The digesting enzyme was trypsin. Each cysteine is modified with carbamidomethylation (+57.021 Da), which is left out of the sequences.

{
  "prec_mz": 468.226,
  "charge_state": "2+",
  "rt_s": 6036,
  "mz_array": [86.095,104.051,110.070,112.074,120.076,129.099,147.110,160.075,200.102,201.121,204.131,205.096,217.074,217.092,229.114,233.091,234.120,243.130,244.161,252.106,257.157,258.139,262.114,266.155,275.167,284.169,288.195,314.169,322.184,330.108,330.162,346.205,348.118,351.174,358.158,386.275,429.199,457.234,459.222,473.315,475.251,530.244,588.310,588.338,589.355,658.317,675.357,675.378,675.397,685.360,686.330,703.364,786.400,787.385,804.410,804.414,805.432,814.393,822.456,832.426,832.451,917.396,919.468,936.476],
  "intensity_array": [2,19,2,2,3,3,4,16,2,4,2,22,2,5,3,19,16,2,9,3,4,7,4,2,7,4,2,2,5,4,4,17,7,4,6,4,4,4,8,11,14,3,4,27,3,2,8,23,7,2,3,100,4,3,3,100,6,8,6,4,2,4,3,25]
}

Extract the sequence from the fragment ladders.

The neutral mass calculated from the precursor m/z 468.226 and charge 2+ is 934.437 Da.

y ions read from the C-terminal end; the starting point is water plus a proton (19.018):
y1 147.110: +128.092 = K
y2 275.167: +128.057 = Q
y3 346.205: +71.038 = A
y4 475.251: +129.046 = E
y5 588.338: +113.087 = L/I
y6 703.364: +115.026 = D
y7 804.410: +101.046 = T
Last y -> MH+ (whole peptide): 131.03 = M

The b series is read from the N-terminus and starts from a proton (1.007):
b2 233.091: +232.084 = possibly M + T
b3 348.118: +115.027 = D

This spectrum was matched to MTDLEAQK, which has a computed mass of 934.443 Da. The mass differences alone cannot distinguish L from I.

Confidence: 99%
Peak identities:
147.110	y1
275.167	y2
346.205	y3
475.251	y4
588.338	y5
703.364	y6
804.410	y7
233.091	b2
348.118	b3
257.157	y2-H2O
258.139	y2-NH3
457.234	y4-H2O
685.360	y6-H2O
686.330	y6-NH3
786.400	y7-H2O
787.385	y7-NH3
330.108	b3-H2O
205.096	a2
459.222	precursor-H2O++
314.169	internal LEA
330.162	internal TDL
358.158	internal DLE
429.199	internal DLEA
86.095	imm L/I
104.051	imm M